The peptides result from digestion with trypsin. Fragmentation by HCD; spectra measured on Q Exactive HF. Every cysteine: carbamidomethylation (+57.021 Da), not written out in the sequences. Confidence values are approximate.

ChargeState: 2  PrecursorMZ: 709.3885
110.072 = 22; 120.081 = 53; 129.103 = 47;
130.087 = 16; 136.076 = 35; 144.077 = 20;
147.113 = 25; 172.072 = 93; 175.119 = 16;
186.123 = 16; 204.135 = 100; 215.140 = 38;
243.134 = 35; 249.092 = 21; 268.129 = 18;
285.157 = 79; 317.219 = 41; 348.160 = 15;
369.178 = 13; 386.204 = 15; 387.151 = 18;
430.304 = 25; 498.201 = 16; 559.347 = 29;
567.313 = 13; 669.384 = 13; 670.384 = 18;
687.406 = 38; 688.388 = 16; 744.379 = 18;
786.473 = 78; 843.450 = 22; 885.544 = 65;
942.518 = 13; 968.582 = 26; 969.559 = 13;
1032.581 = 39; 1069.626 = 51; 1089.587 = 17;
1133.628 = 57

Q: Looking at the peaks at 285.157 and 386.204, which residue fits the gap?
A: The separation is 101.047, consistent with threonine (T) at residue mass 101.048.

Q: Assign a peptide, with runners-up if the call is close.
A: NGLTM[Oxidation]VVQELLGK
Probability: 99%

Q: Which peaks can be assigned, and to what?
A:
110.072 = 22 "?"; 120.081 = 53 "?"; 129.103 = 47 "y1-H2O";
130.087 = 16 "y1-NH3"; 136.076 = 35 "?"; 144.077 = 20 "a2";
147.113 = 25 "y1"; 172.072 = 93 "b2"; 175.119 = 16 "?";
186.123 = 16 "y2-H2O"; 204.135 = 100 "y2"; 215.140 = 38 "internal-LT";
243.134 = 35 "internal-EL"; 249.092 = 21 "internal-TM[Oxidation]"; 268.129 = 18 "b3-NH3";
285.157 = 79 "b3"; 317.219 = 41 "y3"; 348.160 = 15 "internal-TM[Oxidation]V";
369.178 = 13 "b4-NH3"; 386.204 = 15 "b4"; 387.151 = 18 "?";
430.304 = 25 "y4"; 498.201 = 16 "?"; 559.347 = 29 "y5";
567.313 = 13 "y10(2+)"; 669.384 = 13 "?"; 670.384 = 18 "y6-NH3";
687.406 = 38 "y6"; 688.388 = 16 "?"; 744.379 = 18 "?";
786.473 = 78 "y7"; 843.450 = 22 "?"; 885.544 = 65 "y8";
942.518 = 13 "?"; 968.582 = 26 "y9-CH4SO"; 969.559 = 13 "?";
1032.581 = 39 "y9"; 1069.626 = 51 "y10-CH4SO"; 1089.587 = 17 "?";
1133.628 = 57 "y10"

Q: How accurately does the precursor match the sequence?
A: A theoretical m/z of 709.3896 puts the error at -1.6 ppm.